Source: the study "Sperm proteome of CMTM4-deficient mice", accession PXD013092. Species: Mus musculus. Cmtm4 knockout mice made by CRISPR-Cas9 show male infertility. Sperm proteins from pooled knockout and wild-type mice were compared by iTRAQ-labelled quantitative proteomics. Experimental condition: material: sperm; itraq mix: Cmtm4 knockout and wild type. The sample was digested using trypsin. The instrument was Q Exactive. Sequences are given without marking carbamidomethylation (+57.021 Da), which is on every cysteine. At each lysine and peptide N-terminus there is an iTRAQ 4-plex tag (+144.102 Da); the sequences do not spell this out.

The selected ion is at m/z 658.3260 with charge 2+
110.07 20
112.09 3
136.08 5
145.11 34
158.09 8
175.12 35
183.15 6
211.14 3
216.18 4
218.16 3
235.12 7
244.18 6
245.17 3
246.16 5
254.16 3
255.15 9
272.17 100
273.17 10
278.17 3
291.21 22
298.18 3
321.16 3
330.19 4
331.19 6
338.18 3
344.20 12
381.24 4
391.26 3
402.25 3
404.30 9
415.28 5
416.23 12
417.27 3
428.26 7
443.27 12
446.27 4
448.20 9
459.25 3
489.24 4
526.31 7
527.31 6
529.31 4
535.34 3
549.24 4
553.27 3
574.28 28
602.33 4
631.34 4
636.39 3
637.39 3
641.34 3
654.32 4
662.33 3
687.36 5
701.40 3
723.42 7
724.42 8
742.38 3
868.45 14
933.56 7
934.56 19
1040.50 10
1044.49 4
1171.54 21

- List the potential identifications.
  WQDIQNDPR
Reliability: secure
Competing matches: none

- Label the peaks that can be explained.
  112.09 imm. R-NH3, 145.11 tag ion, 158.09 y1-NH3+, 175.12 y1+, 254.16 y2-H2O+, 255.15 y2-NH3+, 272.17 y2+, 331.19 b1+, 459.25 b2+, 574.28 b3+, 687.36 b4+, 742.38 y6+, 1044.49 b7+